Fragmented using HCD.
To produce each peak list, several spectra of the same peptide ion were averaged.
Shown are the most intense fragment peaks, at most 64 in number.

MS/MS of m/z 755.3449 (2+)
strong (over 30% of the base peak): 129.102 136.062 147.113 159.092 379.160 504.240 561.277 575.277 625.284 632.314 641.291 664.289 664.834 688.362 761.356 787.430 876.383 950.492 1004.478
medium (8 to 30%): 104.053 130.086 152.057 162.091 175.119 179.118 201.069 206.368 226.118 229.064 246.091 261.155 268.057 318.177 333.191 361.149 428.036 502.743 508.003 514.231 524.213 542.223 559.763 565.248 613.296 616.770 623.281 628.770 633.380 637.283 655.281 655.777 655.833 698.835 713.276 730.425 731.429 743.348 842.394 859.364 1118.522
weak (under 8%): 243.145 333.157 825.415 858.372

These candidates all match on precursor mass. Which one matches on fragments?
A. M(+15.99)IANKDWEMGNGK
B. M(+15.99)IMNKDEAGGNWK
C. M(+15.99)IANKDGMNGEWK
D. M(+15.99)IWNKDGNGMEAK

B, that is, M(+15.99)IMNKDEAGGNWK.

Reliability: 0.90
Runners-up: MIM(+15.99)NKDEAGGNWK: 0.10
Fragment ions (first sequence): y1 at 147.113 | y2 at 333.191 | y5 at 561.277 | y6 at 632.314 | y7 at 761.356 | y8 at 876.383 | y9 at 1004.478 | y9++ at 502.743 | y10 at 1118.522 | y10++ at 559.763 | y11++ at 625.284 | y1-H2O at 129.102 | y1-NH3 at 130.086 | y7-H2O at 743.348 | y8-H2O at 858.372 | y8-NH3 at 859.364 | y11-NH3++ at 616.770 | imm M at 104.053 | imm W at 159.092